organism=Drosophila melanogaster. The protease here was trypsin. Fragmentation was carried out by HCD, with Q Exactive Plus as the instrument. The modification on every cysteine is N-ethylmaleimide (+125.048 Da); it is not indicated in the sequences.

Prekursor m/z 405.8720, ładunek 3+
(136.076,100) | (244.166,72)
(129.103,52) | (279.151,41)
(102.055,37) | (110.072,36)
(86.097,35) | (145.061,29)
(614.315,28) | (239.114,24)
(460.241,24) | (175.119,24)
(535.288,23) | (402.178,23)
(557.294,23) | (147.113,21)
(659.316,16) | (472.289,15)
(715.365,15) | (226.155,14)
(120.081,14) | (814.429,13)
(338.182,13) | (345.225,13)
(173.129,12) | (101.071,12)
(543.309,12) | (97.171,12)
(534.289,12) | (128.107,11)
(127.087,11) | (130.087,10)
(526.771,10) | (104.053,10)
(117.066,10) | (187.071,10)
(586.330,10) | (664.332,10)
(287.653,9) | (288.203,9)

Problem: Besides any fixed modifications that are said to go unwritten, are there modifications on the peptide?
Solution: Negative.

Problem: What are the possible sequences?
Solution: YTHVTGPSEPK
Chance of being right: 0.99

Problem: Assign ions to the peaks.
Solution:
imm Y	136.076
y2	244.166
y1-H2O	129.103
y5^2	279.151
imm E	102.055
imm H	110.072
y6	614.315
TH internal	239.114
y4	460.241
b3	402.178
y5	557.294
y1	147.113
b6	659.316
y7	715.365
y2-H2O	226.155
y8	814.429
THV internal	338.182
y1-NH3	130.087
y10^2	526.771

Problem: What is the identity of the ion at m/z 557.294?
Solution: Peak m/z 557.294 -> y5: the last 5 residues (PSEPK), charge 1+.

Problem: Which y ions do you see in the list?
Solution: y1, y2, y4, y5, y6, y7, y8 and y10.

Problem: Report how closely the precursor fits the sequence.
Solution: Since the calculated m/z is 405.8717, the error works out to +0.8 ppm.